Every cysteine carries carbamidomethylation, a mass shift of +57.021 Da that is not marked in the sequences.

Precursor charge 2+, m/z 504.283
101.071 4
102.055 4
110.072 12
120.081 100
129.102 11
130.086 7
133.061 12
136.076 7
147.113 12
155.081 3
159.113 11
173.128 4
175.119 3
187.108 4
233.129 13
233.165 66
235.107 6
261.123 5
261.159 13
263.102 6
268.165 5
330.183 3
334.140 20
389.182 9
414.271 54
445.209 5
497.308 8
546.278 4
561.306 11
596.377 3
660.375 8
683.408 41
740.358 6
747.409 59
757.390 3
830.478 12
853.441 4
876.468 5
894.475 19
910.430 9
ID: LFSVM(ox)PGLK
Assignment confidence: near certain, 99%
Could also be: -
PTMs: oxidation on M5
Molecular formula: C47H78N10O12S
Theoretical neutral mass: 1006.5521 Da
Intensity explained: 81%
Bond coverage: 6 of 8
Protein: Inter-alpha-trypsin inhibitor heavy chain H4 (ITIH4, Q14624)
Protein positions: 818-826
Organism: Homo sapiens
Observed mass: 1006.551 Da
Ion assignments:
101.071 4 ?
102.055 4 ?
110.072 12 ?
120.081 100 immonium F
129.102 11 y1-18
130.086 7 y1-17
133.061 12 ?
136.076 7 ?
147.113 12 y1
155.081 3 internal-PG
159.113 11 internal-SV-28
173.128 4 ?
175.119 3 ?
187.108 4 internal-SV
233.129 13 ?
233.165 66 a2
235.107 6 internal-FS
261.123 5 ?
261.159 13 b2
263.102 6 ?
268.165 5 internal-PGL
330.183 3 b3-18
334.140 20 internal-SVM(ox)
389.182 9 ?
414.271 54 y4
445.209 5 ?
497.308 8 y5-64
546.278 4 ?
561.306 11 y5
596.377 3 y6-64
660.375 8 y6
683.408 41 y7-64
740.358 6 ?
747.409 59 y7
757.390 3 ?
830.478 12 y8-64
853.441 4 ?
876.468 5 y8-18
894.475 19 y8
910.430 9 ?

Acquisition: Biological source: Homo sapiens. The sample: extract: depleted plasma, basic reversed-phase peptide fraction; fraction: 7. Fragmentation | HCD.